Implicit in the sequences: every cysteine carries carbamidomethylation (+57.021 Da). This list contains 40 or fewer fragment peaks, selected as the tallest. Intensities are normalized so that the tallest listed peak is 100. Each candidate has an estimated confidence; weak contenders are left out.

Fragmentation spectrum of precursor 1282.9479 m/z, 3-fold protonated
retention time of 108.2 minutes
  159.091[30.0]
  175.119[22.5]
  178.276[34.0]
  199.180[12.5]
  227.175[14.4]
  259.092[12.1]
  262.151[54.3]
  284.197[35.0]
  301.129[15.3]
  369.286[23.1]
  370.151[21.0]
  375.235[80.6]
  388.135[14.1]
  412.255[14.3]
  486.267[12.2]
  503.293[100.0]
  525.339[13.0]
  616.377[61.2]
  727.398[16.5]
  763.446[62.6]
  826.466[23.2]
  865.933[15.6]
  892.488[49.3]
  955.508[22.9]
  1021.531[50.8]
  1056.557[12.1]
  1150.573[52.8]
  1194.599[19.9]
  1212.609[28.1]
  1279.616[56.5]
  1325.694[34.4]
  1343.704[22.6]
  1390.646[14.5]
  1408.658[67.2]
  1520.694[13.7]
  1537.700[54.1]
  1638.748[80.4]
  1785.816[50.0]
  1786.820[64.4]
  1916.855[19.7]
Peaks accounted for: 175.119 = y1 +R, 262.151 = y2 +S, 375.235 = y3 +L, 503.293 = y4 +Q, 616.377 = y5 +L, 763.446 = y6 +F, 892.488 = y7 +E, 1021.531 = y8 +E, 1150.573 = y9 +E, 1279.616 = y10 +E, 1408.658 = y11 +E, 1537.700 = y12 +E, 1638.748 = y13 +T, 1785.816 = y14 +F, 1916.855 = y15 +M, 227.175 = b2 +IL, 284.197 = b3 +G, 525.339 = b5 +IQ, 727.398 = b7 +SD, 826.466 = b8 +V, 955.508 = b9 +E, 1056.557 = b10 +T, 1343.704 = b13 +SSI, 486.267 = y4-NH3, 1390.646 = y11-H2O, 1212.609 = b12-H2O, 1325.694 = b13-H2O, 199.180 = a2, 259.092 = internal EE, 301.129 = internal WN, 388.135 = internal EEE, 412.255 = internal LGIQ, 159.091 = imm(W), 1786.820 = y14 13C
Possible sequences:
1) ILGIQSDVETSSIWNSVTMFTEEEEEEFLQLSR (confidence 99%)
Monoisotopic mass: 3845.8193 Da
Error: +0.7 ppm
Share of listed intensity explained: 91%
Backbone bonds with an ion: 23 of 32
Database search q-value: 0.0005
Protein match: Minichromosome maintenance protein 5 (MCM5, P29496)
Position in protein: 330-362
Protein's organism: Saccharomyces cerevisiae
Order not fixed by the main ion series: I4-Q5, S6-D7, S11-I13, W14-T18

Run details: The sample derives from Saccharomyces cerevisiae. Conditions of this sample: run type: fraction series; material: purified MCM2-7 double hexamer-Sld3/Sld7 protein complex; treatment: BS3 crosslinking; dose: 5 mM BS3; extract: tryptic peptides, size exclusion enriched crosslinked peptides; fraction: SEC fraction 9. The sample was digested using trypsin. Acquisition instrument: Orbitrap Fusion Lumos.